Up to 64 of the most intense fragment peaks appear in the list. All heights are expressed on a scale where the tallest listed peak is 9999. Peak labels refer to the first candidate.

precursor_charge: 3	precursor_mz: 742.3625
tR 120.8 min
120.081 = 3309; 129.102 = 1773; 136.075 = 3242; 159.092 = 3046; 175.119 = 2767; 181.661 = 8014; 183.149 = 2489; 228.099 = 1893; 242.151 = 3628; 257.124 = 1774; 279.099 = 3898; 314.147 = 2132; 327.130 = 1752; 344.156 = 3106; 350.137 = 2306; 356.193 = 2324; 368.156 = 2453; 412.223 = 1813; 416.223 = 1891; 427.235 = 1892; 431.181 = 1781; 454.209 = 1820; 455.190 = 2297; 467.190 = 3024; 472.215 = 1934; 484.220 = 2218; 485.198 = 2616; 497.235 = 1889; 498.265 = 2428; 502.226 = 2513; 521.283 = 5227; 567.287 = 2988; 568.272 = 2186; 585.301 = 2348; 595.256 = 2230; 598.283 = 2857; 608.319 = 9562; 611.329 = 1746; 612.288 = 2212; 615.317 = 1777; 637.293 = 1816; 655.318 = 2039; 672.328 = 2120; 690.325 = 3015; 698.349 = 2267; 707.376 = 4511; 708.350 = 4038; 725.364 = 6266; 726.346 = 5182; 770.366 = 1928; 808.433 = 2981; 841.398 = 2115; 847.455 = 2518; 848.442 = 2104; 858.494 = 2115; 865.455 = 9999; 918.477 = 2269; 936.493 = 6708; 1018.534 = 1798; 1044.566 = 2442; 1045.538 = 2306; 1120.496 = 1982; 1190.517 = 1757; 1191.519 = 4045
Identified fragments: 136.075 is imm(Y) | 159.092 is imm(W) | 175.119 is y1 | 242.151 is internal-AVA | 279.099 is b2 | 350.137 is b3 | 431.181 is internal-SDID | 521.283 is y4 | 608.319 is y5 | 707.376 is y6 | 725.364 is y14(2+) | 808.433 is y7 | 847.455 is y8-18 | 848.442 is y8-17 | 865.455 is y8 | 918.477 is y9-18 | 936.493 is y9 | 1018.534 is y10-17 | 1190.517 is b11
Best candidate: YDAPLESDIDAVAGTVSGW[Trp->Kynurenin]VR
Match confidence: 85%
Next best: other 15%
Theoretical neutral mass: 2224.0648 Da | Backbone bonds with an ion: 11 of 20 | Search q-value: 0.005 | Protein: Putative acetolactate synthase large subunit IlvX (ilvX, O53554) | Protein's organism: Mycobacterium tuberculosis | Order not fixed by the main ion series: Y1-D2, P4-S7, D8-A11, G18-V20

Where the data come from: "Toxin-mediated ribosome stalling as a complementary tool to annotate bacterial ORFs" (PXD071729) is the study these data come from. The sample material stems from Mycobacterium tuberculosis H37Rv. Cleavage enzyme: trypsin. The experiment used Orbitrap Eclipse as its mass spectrometer.